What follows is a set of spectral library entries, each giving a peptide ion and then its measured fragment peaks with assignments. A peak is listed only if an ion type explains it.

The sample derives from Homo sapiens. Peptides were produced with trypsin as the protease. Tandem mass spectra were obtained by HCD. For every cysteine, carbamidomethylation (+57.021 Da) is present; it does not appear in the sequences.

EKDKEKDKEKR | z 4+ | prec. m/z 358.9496
175.119|20% (y1)
207.627|9% (y3-H2O 2+)
240.134|16% (b2-H2O)
244.129|7% (KD internal)
258.145|5% (b2)
272.165|12% (y4-NH3 2+)
280.679|15% (y4 2+)
303.213|32% (y2)
306.654|5% (b5-H2O 2+)
329.681|5% (y5-NH3 2+)
338.193|9% (y5 2+)
354.208|17% (y8 3+)
354.446|100% (parent-H2O 4+)
354.697|77% (parent-NH3 4+)
355.161|19% (b3-H2O)
370.702|7% (b6-H2O 2+)
373.174|7% (b3)
392.550|11% (y9 3+)
393.730|6% (y6-NH3 2+)
402.240|14% (y6 2+)
428.212|8% (b7-H2O 2+)
432.256|22% (y3)
435.252|6% (y10 3+)
457.755|16% (y7-H2O 2+)
466.760|12% (y7 2+)
483.256|9% (b4-H2O)
501.272|8% (b4)
Confidence: secure

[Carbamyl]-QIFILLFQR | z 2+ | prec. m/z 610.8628
101.071|11% (imm(Q))
120.081|30% (imm(F))
144.077|22% (a1)
172.072|100% (b1)
175.119|18% (y1)
199.180|6% (IL-CO internal)
227.175|5% (IL internal)
233.165|9% (IF-CO internal)
257.161|7% (a2)
261.159|8% (IF internal)
268.128|6% (b2-NH3)
276.134|10% (FQ internal)
285.156|49% (b2)
303.177|10% (y2)
374.241|6% (IFI internal)
415.197|10% (b3-NH3)
432.224|29% (b3)
450.246|26% (y3)
545.307|16% (b4)
563.329|37% (y4)
676.413|54% (y5)
789.497|45% (y6)
936.565|62% (y7)
1049.652|27% (y8)
Confidence: secure

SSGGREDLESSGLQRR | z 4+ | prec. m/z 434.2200
101.071|3% (imm(Q))
102.055|18% (imm(E))
112.087|2% (imm(R-NH3))
147.077|26% (a2)
157.061|3% (b2-H2O)
175.071|12% (b2)
175.119|6% (y1)
214.082|2% (b3-H2O)
315.196|2% (y5 2+)
358.712|3% (y6 2+)
402.228|20% (y7 2+)
429.715|3% (parent-H2O 4+)
429.967|2% (parent-NH3 4+)
442.252|2% (y3-NH3)
457.744|2% (y8-H2O 2+)
466.750|8% (y8 2+)
501.594|7% (y13 3+)
520.602|100% (y14 3+)
523.292|9% (y9 2+)
549.612|50% (y15 3+)
580.806|2% (y10 2+)
612.358|2% (y5-NH3)
645.327|3% (y11 2+)
689.285|2% (b7)
699.393|1% (y6-NH3)
786.423|2% (y7-NH3)
Confidence: secure